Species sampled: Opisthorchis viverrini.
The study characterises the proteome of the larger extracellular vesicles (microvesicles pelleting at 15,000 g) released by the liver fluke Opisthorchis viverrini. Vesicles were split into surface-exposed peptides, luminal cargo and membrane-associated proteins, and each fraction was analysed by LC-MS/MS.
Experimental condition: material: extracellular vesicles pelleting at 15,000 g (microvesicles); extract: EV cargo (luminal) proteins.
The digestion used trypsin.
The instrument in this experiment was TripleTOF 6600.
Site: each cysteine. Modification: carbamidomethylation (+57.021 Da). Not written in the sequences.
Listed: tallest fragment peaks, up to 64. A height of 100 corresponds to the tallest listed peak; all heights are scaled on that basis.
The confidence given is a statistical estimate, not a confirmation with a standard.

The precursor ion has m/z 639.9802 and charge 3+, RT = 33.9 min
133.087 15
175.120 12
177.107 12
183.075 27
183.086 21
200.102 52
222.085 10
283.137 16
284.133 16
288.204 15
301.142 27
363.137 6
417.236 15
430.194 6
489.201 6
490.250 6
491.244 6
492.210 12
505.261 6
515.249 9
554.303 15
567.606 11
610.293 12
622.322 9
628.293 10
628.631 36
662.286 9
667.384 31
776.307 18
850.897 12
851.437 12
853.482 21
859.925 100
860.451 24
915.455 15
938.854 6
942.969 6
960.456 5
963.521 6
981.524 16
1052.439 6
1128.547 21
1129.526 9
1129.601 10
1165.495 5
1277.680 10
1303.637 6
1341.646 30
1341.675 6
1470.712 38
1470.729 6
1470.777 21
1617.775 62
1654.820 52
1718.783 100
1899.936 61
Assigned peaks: y1 175.120; b2-NH3 183.075; b2 200.102; b3-H2O 283.137; y2 288.204; internal-TFEN 492.210; y4 554.303; y5 667.384; y6 853.482; y13++ 859.925; y7-H2O 963.521; y7 981.524; y8 1128.547; y10-CH4SO 1277.680; y10 1341.675; y11 1470.712; y12 1617.775; y13-CH4SO 1654.820
Best hit: AQTFENVM[+15.9949]QWLHELR [0.99]
Modified residues: oxidation on M8 | Calculated monoisotopic mass: 1916.9203 Da | Precursor error: -0.8 ppm | Intensity explained: 46% | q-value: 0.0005 | Observed mass: 1916.919 Da | Stretches of unproven order: A1-Q2, N6-V7, H12-E13